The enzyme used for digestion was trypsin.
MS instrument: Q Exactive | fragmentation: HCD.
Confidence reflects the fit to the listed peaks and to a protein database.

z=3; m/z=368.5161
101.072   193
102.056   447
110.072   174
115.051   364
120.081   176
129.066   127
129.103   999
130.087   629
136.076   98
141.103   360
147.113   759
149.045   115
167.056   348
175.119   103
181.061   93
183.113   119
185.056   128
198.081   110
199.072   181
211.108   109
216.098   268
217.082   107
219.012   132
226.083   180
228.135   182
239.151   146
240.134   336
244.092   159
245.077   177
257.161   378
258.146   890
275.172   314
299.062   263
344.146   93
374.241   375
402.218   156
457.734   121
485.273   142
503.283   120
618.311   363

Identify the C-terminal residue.
K, that is, lysine.

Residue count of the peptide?
Number of residues: 8.

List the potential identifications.
NEK[+114.0429]DEVQK, probability 0.99

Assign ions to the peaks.
- Q immonium, 101.072
- E immonium, 102.056
- y1-H2O, 129.103
- y1-NH3, 130.087
- y1, 147.113
- a2, 216.098
- b2-H2O, 226.083
- b2, 244.092
- y2-H2O, 257.161
- y2-NH3, 258.146
- y2, 275.172
- int(DEV), 344.146
- y3, 374.241
- y4-H2O, 485.273
- y4, 503.283
- y5, 618.311